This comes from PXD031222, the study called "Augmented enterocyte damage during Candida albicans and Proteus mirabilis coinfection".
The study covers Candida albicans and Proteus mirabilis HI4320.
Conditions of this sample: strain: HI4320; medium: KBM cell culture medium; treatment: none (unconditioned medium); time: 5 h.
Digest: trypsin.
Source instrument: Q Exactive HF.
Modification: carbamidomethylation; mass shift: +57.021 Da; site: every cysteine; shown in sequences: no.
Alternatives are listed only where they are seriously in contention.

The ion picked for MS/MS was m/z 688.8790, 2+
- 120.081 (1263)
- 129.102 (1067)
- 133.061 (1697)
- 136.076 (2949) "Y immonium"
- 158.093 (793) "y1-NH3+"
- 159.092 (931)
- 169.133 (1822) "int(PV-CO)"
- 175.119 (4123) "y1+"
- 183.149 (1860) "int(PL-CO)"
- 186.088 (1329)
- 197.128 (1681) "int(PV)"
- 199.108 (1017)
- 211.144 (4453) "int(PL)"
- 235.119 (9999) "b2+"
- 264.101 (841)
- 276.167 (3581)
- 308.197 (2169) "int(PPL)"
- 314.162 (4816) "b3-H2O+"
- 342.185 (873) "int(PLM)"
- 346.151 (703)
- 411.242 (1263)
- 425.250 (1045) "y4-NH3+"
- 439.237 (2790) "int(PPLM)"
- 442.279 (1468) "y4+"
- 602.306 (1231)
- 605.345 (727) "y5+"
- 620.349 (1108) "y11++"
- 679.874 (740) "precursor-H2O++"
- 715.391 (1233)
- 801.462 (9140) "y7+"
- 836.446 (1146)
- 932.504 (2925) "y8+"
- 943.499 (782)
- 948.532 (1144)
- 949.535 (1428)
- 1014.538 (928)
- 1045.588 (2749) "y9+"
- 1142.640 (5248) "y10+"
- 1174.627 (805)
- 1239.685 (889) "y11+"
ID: HPPLMPVYPVAR
Est. probability: 0.99
Precursor error: -0.0 ppm; Backbone bonds with an ion: 8 of 11; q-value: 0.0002; Protein: Stringent starvation protein A (sspA, B4EXM1); Residues: 85-96; Protein's organism: Proteus mirabilis; Precursor neutral mass: 1375.743 Da; Peptide ends: one end was not made by the enzyme